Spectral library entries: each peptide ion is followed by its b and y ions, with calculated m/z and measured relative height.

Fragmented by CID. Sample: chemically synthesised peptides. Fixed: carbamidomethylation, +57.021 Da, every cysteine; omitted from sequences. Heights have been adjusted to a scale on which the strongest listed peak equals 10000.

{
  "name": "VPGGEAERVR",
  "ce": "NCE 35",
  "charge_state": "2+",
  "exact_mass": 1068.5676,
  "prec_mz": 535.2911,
  "peaks": {"175.119": [800, "y1"],"197.128": [200, "b2"],"274.187": [500, "y2"],"315.688": [500, "y5^2+"],"380.209": [100, "y6^2+"],"398.701": [200, "b8^2+"],"408.720": [700, "y7^2+"],"430.288": [1700, "y3"],"437.230": [4299, "y8^2+"],"440.214": [700, "b5"],"448.235": [100, "b9^2+"],"485.757": [10000, "y9^2+"],"511.251": [300, "b6"],"559.331": [200, "y4"],"630.368": [1100, "y5"],"640.294": [800, "b7"],"796.395": [600, "b8"],"816.432": [200, "y7"],"873.454": [700, "y8"],"895.463": [1200, "b9"],"970.506": [100, "y9"]}
}

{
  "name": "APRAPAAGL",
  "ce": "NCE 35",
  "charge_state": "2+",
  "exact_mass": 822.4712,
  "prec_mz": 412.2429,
  "peaks": {"132.102": [1400, "y1"],"169.097": [200, "b2"],"189.123": [5000, "y2"],"260.160": [1400, "y3"],"282.666": [400, "b6^2+"],"318.185": [1200, "b7^2+"],"325.198": [300, "b3"],"346.696": [6299, "b8^2+"],"376.724": [1000, "y8^2+"],"396.235": [800, "b4"],"428.250": [600, "y5"],"493.288": [500, "b5"],"499.287": [300, "y6"],"564.325": [4399, "b6"],"635.362": [10000, "b7"],"655.389": [300, "y7"],"692.384": [5098, "b8"]}
}

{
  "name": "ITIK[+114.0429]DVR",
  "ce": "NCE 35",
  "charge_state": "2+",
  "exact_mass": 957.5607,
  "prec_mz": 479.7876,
  "peaks": {"175.119": [700, "y1"],"215.139": [1100, "b2"],"274.187": [10000, "y2"],"316.180": [100, "y4^2+"],"372.722": [3601, "y5^2+"],"389.214": [1400, "y3"],"423.246": [3000, "y6^2+"],"570.361": [900, "b4"],"631.352": [2700, "y4"],"685.388": [6699, "b5"],"744.436": [3101, "y5"],"784.456": [500, "b6"],"845.484": [700, "y6"]}
}

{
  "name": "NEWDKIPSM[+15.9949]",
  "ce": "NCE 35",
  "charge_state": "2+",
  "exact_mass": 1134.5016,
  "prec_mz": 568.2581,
  "peaks": {"166.053": [200, "y1"],"244.093": [2500, "b2"],"253.085": [600, "y2"],"350.138": [10000, "y3"],"430.172": [2800, "b3"],"446.715": [700, "y7^2+"],"463.222": [800, "y4"],"511.237": [200, "y8^2+"],"545.199": [1000, "b4"],"591.317": [1100, "y5"],"673.294": [1400, "b5"],"706.344": [4600, "y6"],"786.378": [8398, "b6"],"883.431": [300, "b7"],"892.423": [8101, "y7"],"970.463": [500, "b8"]}
}

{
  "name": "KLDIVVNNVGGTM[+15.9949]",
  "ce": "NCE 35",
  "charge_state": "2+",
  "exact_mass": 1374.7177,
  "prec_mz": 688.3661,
  "peaks": {"242.186": [300, "b2"],"267.101": [800, "y2"],"324.122": [900, "y3"],"357.213": [700, "b3"],"381.144": [3201, "y4"],"470.297": [3301, "b4"],"480.212": [2400, "y5"],"498.298": [100, "b9^2+"],"526.809": [300, "b10^2+"],"555.319": [400, "b11^2+"],"569.366": [8799, "b5"],"594.255": [2400, "y6"],"605.843": [900, "b12^2+"],"668.434": [10000, "b6"],"708.298": [7900, "y7"],"782.477": [2300, "b7"],"807.367": [8901, "y8"],"896.520": [2400, "b8"],"906.435": [5000, "y9"],"995.588": [9800, "b9"],"1019.519": [800, "y10"],"1052.610": [3000, "b10"],"1109.631": [1600, "b11"],"1134.546": [500, "y11"],"1210.679": [3999, "b12"]}
}

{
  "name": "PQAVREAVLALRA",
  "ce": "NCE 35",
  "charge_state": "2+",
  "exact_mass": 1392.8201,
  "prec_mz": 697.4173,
  "peaks": {"226.119": [2000, "b2"],"246.156": [400, "y2"],"297.156": [2000, "b3"],"341.188": [400, "b6^2+"],"359.240": [800, "y3"],"376.706": [1100, "b7^2+"],"396.224": [1100, "b4"],"426.240": [2000, "b8^2+"],"430.277": [1500, "y4"],"482.782": [2000, "b9^2+"],"499.809": [500, "y9^2+"],"518.301": [2300, "b10^2+"],"543.361": [2300, "y5"],"549.343": [900, "y10^2+"],"552.325": [2400, "b5"],"574.843": [700, "b11^2+"],"584.862": [1899, "y11^2+"],"642.430": [2500, "y6"],"648.891": [1300, "y12^2+"],"652.893": [10000, "b12^2+"],"681.368": [2900, "b6"],"713.467": [4800, "y7"],"752.405": [1801, "b7"],"842.509": [5801, "y8"],"851.473": [4900, "b8"],"964.557": [5298, "b9"],"998.611": [200, "y9"],"1035.595": [5898, "b10"],"1148.679": [3401, "b11"],"1168.716": [100, "y11"]}
}

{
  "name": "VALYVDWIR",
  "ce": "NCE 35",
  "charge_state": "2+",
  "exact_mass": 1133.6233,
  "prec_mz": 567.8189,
  "peaks": {"171.113": [1000, "b2"],"175.119": [500, "y1"],"284.197": [2700, "b3"],"288.203": [900, "y2"],"426.224": [200, "y6^2+"],"447.260": [3301, "b4"],"474.282": [1700, "y3"],"482.766": [7500, "y7^2+"],"518.285": [1200, "y8^2+"],"546.329": [3201, "b5"],"589.309": [6299, "y4"],"661.356": [900, "b6"],"688.378": [10000, "y5"],"847.435": [800, "b7"],"851.441": [9199, "y6"],"960.519": [1100, "b8"],"964.525": [6602, "y7"],"1035.562": [800, "y8"]}
}

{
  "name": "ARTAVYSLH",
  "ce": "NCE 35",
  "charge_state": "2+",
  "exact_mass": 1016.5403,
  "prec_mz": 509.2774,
  "peaks": {"156.077": [3000, "y1"],"228.146": [100, "b2"],"269.161": [600, "y2"],"356.193": [600, "y3"],"375.201": [200, "b7^2+"],"400.230": [200, "b4"],"499.299": [900, "b5"],"519.256": [600, "y4"],"618.325": [200, "y5"],"662.362": [1100, "b6"],"689.362": [100, "y6"],"749.394": [1300, "b7"],"790.409": [300, "y7"],"862.478": [10000, "b8"]}
}